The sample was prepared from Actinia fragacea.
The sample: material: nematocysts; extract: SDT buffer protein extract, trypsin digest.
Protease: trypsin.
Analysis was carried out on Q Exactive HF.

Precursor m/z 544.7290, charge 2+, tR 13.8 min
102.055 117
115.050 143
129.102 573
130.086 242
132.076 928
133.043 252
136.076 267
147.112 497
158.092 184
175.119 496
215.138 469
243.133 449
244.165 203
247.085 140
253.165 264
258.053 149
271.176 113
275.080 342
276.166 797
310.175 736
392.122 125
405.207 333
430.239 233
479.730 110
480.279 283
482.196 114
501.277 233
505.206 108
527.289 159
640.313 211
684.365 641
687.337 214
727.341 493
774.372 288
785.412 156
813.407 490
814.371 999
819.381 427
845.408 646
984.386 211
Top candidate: NC[Carbamidomethyl]SSC[Carbamidomethyl]GIYK (99%)
Mass error: +0.7 ppm
Intensity explained: 38%
Bond coverage: 6 of 8
Peptide ends: one end was not made by the enzyme
Matched peaks: {"y1-H2O": 129.102, "y1-NH3": 130.086, "Imm-C(cam)": 133.043, "Imm-Y": 136.076, "y1": 147.112, "a2": 247.085, "b2-NH3": 258.053, "b2": 275.080, "y2": 310.175, "SSC[Carbamidomethyl]G internal": 392.122, "y4": 480.279, "y5": 640.313, "y6": 727.341, "y7": 814.371}